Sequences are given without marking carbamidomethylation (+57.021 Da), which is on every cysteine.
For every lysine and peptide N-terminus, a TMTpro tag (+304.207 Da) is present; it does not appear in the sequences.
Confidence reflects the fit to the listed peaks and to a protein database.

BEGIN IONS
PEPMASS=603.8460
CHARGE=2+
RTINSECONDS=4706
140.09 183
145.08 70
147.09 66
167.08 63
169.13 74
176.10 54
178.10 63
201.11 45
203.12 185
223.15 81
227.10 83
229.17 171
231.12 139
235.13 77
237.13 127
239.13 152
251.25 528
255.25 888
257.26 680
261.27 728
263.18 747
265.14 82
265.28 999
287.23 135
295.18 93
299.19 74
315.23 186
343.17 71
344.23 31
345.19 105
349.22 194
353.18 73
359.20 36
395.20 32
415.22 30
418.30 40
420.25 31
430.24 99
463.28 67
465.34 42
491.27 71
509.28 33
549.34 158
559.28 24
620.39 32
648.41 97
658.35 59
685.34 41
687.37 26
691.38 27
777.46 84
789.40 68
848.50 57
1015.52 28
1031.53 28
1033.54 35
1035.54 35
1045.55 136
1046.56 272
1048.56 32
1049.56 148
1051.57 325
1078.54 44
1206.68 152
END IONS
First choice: LMVEASPR
Certainty: 50%
Identified fragments: y3 = 359.20, y7++ = 395.20, b1 = 418.30, y4 = 430.24, b2 = 549.34, b3 = 648.41, y6 = 658.35, b4 = 777.46, y7 = 789.40, b5 = 848.50

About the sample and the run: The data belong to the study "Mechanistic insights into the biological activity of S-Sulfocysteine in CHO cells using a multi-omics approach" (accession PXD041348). The sample comes from Cricetulus griseus. The sample: run type: fraction series; strain: CHO-K1 GS; material: cells; extract: tryptic peptides, high pH reversed-phase fraction; fraction: fraction 3. For digestion, trypsin was used. MS/MS acquired on timsTOF Pro.